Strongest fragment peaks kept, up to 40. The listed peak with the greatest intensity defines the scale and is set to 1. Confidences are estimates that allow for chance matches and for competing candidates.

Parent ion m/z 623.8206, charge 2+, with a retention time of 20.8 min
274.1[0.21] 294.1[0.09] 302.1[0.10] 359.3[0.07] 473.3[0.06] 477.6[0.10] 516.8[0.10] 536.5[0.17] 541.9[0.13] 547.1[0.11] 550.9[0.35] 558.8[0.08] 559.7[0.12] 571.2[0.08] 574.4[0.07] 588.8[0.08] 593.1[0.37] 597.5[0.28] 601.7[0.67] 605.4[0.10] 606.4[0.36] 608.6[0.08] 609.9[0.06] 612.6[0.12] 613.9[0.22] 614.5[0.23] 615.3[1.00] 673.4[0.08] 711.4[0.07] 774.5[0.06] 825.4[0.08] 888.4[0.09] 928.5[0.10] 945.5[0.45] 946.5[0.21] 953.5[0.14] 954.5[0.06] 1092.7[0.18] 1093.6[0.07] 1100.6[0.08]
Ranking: {"(cam)-PFGNTHNKFK": "85%"}
Formula: C57H83N17O15
Calculated monoisotopic mass: 1245.6255 Da
Mass error: +1.0 ppm
Bonds covered: 9 of 9
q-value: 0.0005
Protein match: Creatine kinase M-type (Ckm, P07310)
Organism: Mus musculus
Peaks accounted for: a(2) = 274.1, y(2) = 294.1, b(2) = 302.1, b(3) = 359.3, b(4) = 473.3, y(4) = 536.5, y(9)²⁺ = 547.1, b(9)²⁺ = 550.9, b(5) = 574.4, precursor-H2O²⁺ = 615.3, y(5) = 673.4, b(6) = 711.4, y(6) = 774.5, b(7) = 825.4, y(7) = 888.4, y(8)-NH3 = 928.5, y(8) = 945.5, y(8) iso1 = 946.5, b(8) = 953.5, b(8) iso1 = 954.5, y(9) = 1092.7, y(9) iso1 = 1093.6, b(9) = 1100.6

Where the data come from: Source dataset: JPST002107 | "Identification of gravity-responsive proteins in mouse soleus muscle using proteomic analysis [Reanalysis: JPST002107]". Origin (species): Mus musculus. Proteins were subjected to digestion with trypsin. For these measurements the instrument was LTQ Orbitrap Elite and fragmentation was done by CID. The fragment scans are low resolution (about ±0.5 m/z).